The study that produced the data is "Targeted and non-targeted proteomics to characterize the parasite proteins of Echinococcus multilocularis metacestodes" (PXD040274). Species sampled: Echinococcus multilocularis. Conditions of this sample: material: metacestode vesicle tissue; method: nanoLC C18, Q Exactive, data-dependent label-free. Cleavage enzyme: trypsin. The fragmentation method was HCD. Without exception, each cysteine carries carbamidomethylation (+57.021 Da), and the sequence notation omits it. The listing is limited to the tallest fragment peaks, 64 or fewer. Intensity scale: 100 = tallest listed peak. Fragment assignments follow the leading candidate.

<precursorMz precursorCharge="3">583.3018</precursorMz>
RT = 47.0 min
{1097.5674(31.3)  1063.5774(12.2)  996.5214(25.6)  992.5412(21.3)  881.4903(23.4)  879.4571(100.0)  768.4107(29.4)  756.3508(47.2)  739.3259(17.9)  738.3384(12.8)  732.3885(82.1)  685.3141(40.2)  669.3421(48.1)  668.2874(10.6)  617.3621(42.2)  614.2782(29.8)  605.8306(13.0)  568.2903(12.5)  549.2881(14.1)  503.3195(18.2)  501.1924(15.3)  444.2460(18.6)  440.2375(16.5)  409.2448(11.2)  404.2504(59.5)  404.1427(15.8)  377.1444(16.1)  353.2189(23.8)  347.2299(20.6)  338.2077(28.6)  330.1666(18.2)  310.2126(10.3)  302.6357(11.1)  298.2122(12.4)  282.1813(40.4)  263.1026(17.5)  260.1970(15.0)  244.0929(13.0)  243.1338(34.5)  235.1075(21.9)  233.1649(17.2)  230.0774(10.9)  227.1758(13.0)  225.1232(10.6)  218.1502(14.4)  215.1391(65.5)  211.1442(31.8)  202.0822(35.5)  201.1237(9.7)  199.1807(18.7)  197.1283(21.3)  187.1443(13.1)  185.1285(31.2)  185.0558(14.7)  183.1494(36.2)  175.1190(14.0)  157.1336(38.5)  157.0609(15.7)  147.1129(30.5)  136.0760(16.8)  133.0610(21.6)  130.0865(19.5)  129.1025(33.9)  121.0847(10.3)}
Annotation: {"129.10": "y(1)-H2O", "130.09": "y(1)-NH3", "147.11": "y(1)", "157.13": "int. LA-CO", "183.15": "int. PL-CO", "185.06": "b(2)-NH3", "185.13": "int. LA", "201.12": "int. SL", "202.08": "b(2)", "211.14": "int. PL", "230.08": "int. DN", "235.11": "int. FD-CO", "260.20": "y(2)", "263.10": "int. FD", "282.18": "int. PLA", "347.23": "y(3)", "353.22": "int. PLAA", "377.14": "int. FDN", "404.14": "b(4)", "404.25": "y(4)", "501.19": "b(5)", "503.32": "y(5)", "614.28": "b(6)", "617.36": "y(6)", "668.29": "b(7)-NH3", "685.31": "b(7)", "732.39": "y(7)", "738.34": "b(8)-H2O", "739.33": "b(8)-NH3", "756.35": "b(8)", "879.46": "y(8)", "992.54": "y(9)", "1063.58": "y(10)"}
Likeliest peptide: SNSDPLAALFDNVGSLK [99%]
Mods: none
Formula: C76H122N20O27
Calculated monoisotopic mass: 1746.8788 Da
Precursor error: +2.7 ppm
Share of listed intensity explained: 61%
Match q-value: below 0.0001
From protein: Erlin 1 (EmuJ_000930000, A0A068Y9Z1)
Precursor neutral mass: 1746.884 Da
Order not fixed by the main ion series: S1-N2, S3-D4
Another precursor seems to contribute: ELIAILTDLVTQHQR (3+), giving y(1) 175.12, b(2) 243.13, y(3) 440.24, y(5) 669.34, y(6) 768.41, y(7) 881.49, y(8) 996.52, y(9) 1097.57